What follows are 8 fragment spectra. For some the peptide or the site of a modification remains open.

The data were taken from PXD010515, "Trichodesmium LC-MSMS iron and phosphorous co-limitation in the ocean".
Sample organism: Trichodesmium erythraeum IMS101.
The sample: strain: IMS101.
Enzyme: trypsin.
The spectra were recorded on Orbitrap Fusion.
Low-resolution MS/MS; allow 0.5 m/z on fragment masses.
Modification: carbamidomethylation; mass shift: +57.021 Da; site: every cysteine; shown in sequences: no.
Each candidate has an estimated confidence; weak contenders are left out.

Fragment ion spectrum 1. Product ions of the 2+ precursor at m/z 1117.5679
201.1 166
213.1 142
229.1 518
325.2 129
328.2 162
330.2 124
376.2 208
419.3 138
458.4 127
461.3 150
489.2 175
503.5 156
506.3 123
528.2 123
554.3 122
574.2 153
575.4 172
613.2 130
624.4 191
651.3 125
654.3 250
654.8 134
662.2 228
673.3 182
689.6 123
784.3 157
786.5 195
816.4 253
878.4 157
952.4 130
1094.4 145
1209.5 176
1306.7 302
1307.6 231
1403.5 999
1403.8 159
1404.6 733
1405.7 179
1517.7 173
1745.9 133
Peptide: VEFIDLNPPPENFFTWLR (very strong, 99%)
From protein: Septum site-determining protein MinD (Tery_3383, Q10Z40)
Precursor neutral mass: 2233.121 Da
Peak identities:
- a2, 201.1
- b2, 229.1
- b3, 376.2
- a4, 461.3
- b4, 489.2
- y4, 575.4
- y13(2+), 816.4
- y9, 1209.5
- y10, 1306.7
- y10 13C, 1307.6
- y11, 1403.5
- y12, 1517.7
- y14, 1745.9

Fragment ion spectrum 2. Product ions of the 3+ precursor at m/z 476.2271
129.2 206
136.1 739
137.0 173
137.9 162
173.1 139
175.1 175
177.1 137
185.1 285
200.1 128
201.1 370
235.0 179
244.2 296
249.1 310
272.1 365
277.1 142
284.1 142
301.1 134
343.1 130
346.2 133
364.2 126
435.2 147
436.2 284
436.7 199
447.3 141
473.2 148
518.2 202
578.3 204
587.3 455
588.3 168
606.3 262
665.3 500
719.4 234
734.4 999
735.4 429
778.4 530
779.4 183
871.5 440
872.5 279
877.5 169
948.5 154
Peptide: FGGMYHFNANIR (very strong, 99%)
From protein: DUF2808 domain-containing protein (Tery_4706, Q10VQ5)
Precursor neutral mass: 1425.659 Da
Peak identities:
- immonium Y, 136.1
- y1, 175.1
- a2, 177.1
- b3-H2O, 244.2
- y7(2+), 436.2
- y4, 473.2
- y8(2+), 518.2
- y5, 587.3
- y5 13C, 588.3
- y6, 734.4
- y6 13C, 735.4
- y7, 871.5
- y7 13C, 872.5

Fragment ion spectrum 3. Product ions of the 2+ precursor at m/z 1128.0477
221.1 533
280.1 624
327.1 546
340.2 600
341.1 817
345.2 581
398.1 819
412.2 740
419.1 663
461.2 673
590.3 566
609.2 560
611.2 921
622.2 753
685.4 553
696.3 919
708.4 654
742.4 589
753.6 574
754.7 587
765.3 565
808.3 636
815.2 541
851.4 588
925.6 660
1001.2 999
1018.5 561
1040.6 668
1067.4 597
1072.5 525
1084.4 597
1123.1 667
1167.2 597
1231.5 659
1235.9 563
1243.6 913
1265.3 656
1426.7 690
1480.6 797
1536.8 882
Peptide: TKTPTLDEFGSNLTQMASEGK (weak, 60%)
Precursor neutral mass: 2254.081 Da
Peak identities:
- y6, 622.2
- y13(2+), 685.4
- b14(2+), 753.6
- y8, 851.4

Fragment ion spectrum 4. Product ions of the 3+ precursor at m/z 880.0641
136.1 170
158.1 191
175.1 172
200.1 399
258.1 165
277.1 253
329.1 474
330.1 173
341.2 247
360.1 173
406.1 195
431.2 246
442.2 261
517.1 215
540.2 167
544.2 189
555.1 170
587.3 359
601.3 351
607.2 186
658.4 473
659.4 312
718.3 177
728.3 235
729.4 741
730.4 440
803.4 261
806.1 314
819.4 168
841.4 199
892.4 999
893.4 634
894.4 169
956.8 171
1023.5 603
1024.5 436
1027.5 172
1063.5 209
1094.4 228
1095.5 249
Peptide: AQEIYIVCSGEM(ox)M(ox)AMYAANNIAR (very strong, 98%)
From protein: Nitrogenase iron protein (nifH, O34106)
Precursor neutral mass: 2637.170 Da
Peak identities:
- immonium Y, 136.1
- y1-NH3, 158.1
- y1, 175.1
- b2, 200.1
- b3, 329.1
- y3-H2O, 341.2
- b4, 442.2
- y5, 587.3
- y6, 658.4
- b6, 718.3
- y7, 729.4
- y7 13C, 730.4
- y8, 892.4
- y8 13C, 893.4
- y9, 1023.5
- y9 13C, 1024.5
- y10, 1094.4

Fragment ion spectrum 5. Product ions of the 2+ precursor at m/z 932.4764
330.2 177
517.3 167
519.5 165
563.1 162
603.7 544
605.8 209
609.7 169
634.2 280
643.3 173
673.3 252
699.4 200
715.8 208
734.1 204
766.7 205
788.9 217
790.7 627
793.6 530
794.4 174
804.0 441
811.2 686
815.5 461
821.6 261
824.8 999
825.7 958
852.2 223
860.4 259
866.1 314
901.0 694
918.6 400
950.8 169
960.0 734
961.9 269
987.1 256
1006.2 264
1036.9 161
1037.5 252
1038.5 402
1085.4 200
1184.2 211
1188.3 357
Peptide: KVLEQNDPNLATSSGYK (weak, 60%)
Precursor neutral mass: 1862.938 Da
Peak identities:
- y10(2+), 519.5
- y10, 1037.5
- b9, 1038.5

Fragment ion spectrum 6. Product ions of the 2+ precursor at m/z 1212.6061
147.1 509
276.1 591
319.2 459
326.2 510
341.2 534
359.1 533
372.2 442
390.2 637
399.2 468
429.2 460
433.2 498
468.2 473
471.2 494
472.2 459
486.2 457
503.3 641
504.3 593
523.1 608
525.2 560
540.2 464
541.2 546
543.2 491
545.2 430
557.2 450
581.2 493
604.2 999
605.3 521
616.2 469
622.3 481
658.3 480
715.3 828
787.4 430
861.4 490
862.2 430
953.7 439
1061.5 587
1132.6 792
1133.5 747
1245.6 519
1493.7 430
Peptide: VFQENNAQTFLAEAEQTIATAK (very strong, 99%)
From protein: Uncharacterized protein (Tery_3829, Q10Y02)
Precursor neutral mass: 2423.198 Da
Peak identities:
- y1, 147.1
- y3, 319.2
- y4, 390.2
- b4-H2O, 486.2
- y5, 503.3
- y6, 604.2
- y6 13C, 605.3
- b6-NH3, 715.3
- y8, 861.4
- y10, 1061.5
- y11, 1132.6
- y12, 1245.6
- y14, 1493.7

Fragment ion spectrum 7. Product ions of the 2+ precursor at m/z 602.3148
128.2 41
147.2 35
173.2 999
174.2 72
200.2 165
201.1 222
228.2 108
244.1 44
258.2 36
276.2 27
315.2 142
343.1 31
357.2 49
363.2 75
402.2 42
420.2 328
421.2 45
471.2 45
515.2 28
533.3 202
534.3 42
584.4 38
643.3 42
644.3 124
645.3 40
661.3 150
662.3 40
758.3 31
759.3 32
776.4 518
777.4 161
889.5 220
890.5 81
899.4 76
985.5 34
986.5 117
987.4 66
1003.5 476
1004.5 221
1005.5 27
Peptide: SINLDQLGSEK (very strong, 99%)
From protein: phosphoglucomutase (alpha-D-glucose-1,6-bisphosphate-dependent) (Tery_1084, Q116X2)
Precursor neutral mass: 1202.615 Da
Peak identities:
- y1, 147.2
- a2, 173.2
- b2, 201.1
- y2, 276.2
- b3, 315.2
- y3, 363.2
- y4-H2O, 402.2
- y4, 420.2
- y4 13C, 421.2
- y5, 533.3
- y5 13C, 534.3
- y6-NH3, 644.3
- y6-NH3 13C, 645.3
- y6, 661.3
- y6 13C, 662.3
- y7-H2O, 758.3
- y7-NH3, 759.3
- y7, 776.4
- y7 13C, 777.4
- y8, 889.5
- y8 13C, 890.5
- y9-H2O, 985.5
- y9-NH3, 986.5
- y9-NH3 13C, 987.4
- y9, 1003.5
- y9 13C, 1004.5

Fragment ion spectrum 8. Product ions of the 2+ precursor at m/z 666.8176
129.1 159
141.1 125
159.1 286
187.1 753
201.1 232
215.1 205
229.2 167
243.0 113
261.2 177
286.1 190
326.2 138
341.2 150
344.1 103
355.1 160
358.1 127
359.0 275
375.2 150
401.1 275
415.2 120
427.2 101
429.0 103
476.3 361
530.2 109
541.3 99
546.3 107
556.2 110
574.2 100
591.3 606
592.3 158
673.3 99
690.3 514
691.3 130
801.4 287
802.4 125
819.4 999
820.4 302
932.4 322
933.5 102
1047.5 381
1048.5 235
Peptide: GEVDIEVDTNNK (very strong, 99%)
From protein: Pirin-like (Tery_0103, Q11A70)
Precursor neutral mass: 1331.621 Da
Peak identities:
- y1-H2O, 129.1
- a2, 159.1
- b2, 187.1
- y2-H2O, 243.0
- y2, 261.2
- b3, 286.1
- y3-NH3, 358.1
- y3, 375.2
- b4, 401.1
- y4, 476.3
- y5-NH3 or y10(2+), 574.2
- y5, 591.3
- y5 13C, 592.3
- y6-NH3, 673.3
- y6, 690.3
- y6 13C, 691.3
- y7-H2O, 801.4
- y7-H2O 13C, 802.4
- y7, 819.4
- y7 13C, 820.4
- y8, 932.4
- y8 13C, 933.5
- y9, 1047.5
- y9 13C, 1048.5